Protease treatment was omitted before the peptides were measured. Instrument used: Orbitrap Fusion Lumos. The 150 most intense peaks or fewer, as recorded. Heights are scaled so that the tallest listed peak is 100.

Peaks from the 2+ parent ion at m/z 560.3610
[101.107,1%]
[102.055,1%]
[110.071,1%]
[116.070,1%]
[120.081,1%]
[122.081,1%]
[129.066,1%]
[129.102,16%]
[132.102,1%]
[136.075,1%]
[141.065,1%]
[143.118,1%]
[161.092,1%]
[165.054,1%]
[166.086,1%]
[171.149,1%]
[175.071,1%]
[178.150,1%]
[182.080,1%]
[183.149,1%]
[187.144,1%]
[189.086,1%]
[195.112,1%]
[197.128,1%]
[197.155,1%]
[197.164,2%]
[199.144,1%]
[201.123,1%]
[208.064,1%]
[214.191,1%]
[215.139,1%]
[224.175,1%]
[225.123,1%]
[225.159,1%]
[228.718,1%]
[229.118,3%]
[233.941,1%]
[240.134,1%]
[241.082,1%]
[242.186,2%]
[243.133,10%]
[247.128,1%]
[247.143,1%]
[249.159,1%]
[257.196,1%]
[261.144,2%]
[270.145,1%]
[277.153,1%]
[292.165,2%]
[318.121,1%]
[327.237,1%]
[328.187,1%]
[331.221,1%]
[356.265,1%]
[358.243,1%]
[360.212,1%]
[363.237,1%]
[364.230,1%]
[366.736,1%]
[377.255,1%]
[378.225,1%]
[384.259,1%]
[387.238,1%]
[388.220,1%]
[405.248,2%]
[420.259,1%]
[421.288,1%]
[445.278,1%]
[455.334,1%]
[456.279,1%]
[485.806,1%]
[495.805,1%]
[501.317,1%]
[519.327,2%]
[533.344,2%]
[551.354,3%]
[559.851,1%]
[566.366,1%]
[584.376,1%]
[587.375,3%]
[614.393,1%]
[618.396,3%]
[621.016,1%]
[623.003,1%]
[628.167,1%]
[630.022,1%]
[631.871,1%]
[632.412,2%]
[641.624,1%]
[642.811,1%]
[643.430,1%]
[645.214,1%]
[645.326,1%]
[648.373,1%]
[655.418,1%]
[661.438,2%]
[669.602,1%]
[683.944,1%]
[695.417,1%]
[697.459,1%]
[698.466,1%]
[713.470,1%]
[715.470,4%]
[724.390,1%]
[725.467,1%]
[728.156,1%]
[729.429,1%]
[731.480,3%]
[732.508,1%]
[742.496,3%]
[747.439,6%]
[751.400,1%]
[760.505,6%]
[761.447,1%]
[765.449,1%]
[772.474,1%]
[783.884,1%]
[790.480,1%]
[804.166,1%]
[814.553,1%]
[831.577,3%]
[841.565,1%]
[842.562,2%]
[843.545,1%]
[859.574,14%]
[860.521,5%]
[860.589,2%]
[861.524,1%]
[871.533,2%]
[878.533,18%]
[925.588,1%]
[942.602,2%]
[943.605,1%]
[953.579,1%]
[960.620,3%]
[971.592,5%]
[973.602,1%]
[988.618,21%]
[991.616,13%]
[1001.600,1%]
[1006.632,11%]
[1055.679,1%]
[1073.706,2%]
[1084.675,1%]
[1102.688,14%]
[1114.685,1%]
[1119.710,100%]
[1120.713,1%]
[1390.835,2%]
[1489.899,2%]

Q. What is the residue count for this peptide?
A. A total of 9 residues.

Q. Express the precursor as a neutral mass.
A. 1118.707 Da. Working: subtract the proton mass 1.00728 from the m/z, then multiply by 2.

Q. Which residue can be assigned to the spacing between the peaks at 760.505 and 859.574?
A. Between the peaks lies a gap of 99.069, matching valine (V), for which the residue mass is 99.068.

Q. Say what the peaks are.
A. y1 (132.102) | y2 (261.144) | y3 (360.212) | y5 (587.375) | y6 (715.470) | y7 (878.533) | y8 (991.616) | b2 (242.186) | b3 (405.248) | b4 (533.344) | b5 (661.438) | b5^2+ (331.221) | b6 (760.505) | b7 (859.574) | b8 (988.618) | y2-18 (243.133) | y6-18 (697.459) | y7-18 (860.521) | y8-18 (973.602) | b2-18 (224.175) | b2-17 (225.159) | b3-18 (387.238) | b3-17 (388.220) | b5-18 (643.430) | b6-18 (742.496) | b7-18 (841.565) | b7-18^2+ (421.288) | b8-17 (971.592) | b8-18^2+ (485.806) | a1 (101.107) | a2 (214.191) | a3 (377.255) | a6 (732.508) | a7 (831.577) | a8 (960.620) | precursor-18^2+ (551.354) | precursor (1119.710) | internal KVV (327.237) | internal VVE (328.187) | internal KKV (356.265) | internal YKK (420.259) | internal KKVV (455.334) | internal KVVE (456.279) | internal YKKV (519.327) | imm E (102.055) | imm Y (136.075) | y6-18 13C (698.466) | y7-18 13C (861.524) | precursor 13C (1120.713)

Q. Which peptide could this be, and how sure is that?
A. KLYKKVVEL (99%)

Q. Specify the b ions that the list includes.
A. b2, b3, b4, b5, b6, b7 and b8.

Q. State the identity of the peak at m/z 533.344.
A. The signal at m/z 533.344 is annotated b4: the first 4 residues (KLYK), charge 1+.